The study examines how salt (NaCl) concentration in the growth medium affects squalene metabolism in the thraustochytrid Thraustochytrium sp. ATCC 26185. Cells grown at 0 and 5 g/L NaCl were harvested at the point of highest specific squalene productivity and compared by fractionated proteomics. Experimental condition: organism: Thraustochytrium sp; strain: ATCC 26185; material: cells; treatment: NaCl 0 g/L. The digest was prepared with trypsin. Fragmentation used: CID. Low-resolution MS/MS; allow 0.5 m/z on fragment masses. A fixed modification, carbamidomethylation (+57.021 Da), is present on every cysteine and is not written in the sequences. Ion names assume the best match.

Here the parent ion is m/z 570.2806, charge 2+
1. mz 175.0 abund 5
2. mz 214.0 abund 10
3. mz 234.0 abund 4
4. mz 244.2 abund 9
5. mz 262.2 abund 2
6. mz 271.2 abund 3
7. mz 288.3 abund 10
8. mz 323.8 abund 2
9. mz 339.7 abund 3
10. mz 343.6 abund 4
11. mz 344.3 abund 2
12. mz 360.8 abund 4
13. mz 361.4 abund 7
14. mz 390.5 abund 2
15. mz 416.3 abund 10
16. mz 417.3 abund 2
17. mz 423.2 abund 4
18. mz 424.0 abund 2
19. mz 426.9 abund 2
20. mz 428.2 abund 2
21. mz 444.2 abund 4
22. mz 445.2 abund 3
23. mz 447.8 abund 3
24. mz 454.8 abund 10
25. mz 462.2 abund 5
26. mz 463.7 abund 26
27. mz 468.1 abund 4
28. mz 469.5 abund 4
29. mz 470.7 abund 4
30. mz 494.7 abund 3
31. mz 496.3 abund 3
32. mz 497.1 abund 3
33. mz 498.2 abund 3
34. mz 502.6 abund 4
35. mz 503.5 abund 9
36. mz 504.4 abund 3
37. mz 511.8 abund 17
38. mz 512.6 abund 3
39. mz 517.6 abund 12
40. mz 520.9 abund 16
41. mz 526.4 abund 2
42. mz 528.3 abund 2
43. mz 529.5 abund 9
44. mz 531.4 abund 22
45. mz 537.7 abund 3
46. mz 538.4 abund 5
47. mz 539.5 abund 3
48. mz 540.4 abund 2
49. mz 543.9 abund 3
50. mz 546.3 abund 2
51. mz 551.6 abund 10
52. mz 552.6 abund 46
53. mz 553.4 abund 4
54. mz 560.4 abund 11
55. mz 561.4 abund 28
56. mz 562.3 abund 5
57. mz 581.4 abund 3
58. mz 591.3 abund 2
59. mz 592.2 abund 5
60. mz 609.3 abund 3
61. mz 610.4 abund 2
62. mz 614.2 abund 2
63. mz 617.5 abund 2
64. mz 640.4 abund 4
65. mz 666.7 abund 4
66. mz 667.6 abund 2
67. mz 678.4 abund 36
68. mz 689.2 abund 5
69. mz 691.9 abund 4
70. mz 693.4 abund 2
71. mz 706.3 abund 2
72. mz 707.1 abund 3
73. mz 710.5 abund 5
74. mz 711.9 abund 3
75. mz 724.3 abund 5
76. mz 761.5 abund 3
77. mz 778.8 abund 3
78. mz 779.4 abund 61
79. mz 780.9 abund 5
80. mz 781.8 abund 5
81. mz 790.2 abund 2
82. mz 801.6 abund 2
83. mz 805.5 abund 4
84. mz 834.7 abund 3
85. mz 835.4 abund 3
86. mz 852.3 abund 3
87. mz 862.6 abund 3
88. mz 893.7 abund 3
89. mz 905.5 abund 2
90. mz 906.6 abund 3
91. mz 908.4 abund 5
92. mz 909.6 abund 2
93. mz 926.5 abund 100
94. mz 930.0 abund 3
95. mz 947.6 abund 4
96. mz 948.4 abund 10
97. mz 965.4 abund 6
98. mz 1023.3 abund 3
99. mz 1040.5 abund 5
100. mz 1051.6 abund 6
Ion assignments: 288.3 y2, 416.3 y3, 531.4 y4, 678.4 y5, 779.4 y6, 926.5 y7, 463.7 y7++, 1040.5 y8, 520.9 y8++, 462.2 b4, 609.3 b5, 724.3 b6, 852.3 b7, 965.4 b8, 271.2 y2-NH3, 761.5 y6-H2O, 454.8 y7-H2O++, 511.8 y8-H2O++, 344.3 b3-NH3, 591.3 b5-H2O, 706.3 b6-H2O, 835.4 b7-NH3, 948.4 b8-NH3, 561.4 precursor-H2O++, 417.3 y3 isotope
Best candidate: VNFTM(+15.99)DQLR, 99%
PTMs: oxidation on M5; Molecular formula: C48H78N14O16S; Monoisotopic mass: 1138.5441 Da; Precursor mass error: +2.2 ppm; Bond coverage: 8 of 8; Neutral mass: 1138.547 Da; Order taken from the database: none